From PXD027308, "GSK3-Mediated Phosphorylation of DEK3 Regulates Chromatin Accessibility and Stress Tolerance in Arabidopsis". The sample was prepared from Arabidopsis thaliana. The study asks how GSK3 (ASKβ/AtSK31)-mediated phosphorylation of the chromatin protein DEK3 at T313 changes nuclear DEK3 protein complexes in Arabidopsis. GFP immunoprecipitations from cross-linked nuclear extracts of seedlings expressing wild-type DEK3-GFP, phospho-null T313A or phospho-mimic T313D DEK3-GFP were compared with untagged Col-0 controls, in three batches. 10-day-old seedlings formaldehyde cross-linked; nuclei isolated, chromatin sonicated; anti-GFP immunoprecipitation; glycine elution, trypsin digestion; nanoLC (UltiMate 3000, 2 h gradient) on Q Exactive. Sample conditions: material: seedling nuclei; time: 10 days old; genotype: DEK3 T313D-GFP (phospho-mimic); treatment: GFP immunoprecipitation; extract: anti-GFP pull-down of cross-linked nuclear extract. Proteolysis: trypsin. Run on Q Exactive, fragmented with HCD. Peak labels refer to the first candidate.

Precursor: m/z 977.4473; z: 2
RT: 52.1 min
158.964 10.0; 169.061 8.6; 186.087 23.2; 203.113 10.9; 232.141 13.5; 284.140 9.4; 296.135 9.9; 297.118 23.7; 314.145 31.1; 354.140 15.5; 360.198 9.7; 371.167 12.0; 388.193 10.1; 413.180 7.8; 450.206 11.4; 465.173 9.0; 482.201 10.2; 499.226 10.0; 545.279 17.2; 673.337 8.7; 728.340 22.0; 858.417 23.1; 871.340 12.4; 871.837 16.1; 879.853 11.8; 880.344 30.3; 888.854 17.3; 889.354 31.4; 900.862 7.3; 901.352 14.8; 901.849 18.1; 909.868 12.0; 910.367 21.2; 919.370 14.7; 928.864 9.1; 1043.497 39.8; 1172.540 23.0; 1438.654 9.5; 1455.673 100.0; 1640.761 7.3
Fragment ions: y2 +GR = 232.141, y3 +Q = 360.198, y5 +GQ = 545.279, y6 +Q = 673.337, y8 +GQ = 858.417, y10 +GQ = 1043.497, y11 +E = 1172.540, y13 +PW = 1455.673, y13++ = 728.340, y15 +GQ = 1640.761, b2 +GQ = 186.087, b3 +Q = 314.145, b4 +G = 371.167, b5 +Q = 499.226, y13-NH3 = 1438.654, b2-NH3 = 169.061, b3-H2O = 296.135, b3-NH3 = 297.118, b4-NH3 = 354.140, b5-NH3 = 482.201, int PW = 284.140, int PWE = 413.180
Top candidate: GQQGQPWEGQGQQGQQGR, almost certain
Molecular formula: C79H120N30O29
Precursor mass error: -1.9 ppm
Intensity explained: 62%
Backbone bonds with an ion: 11 of 17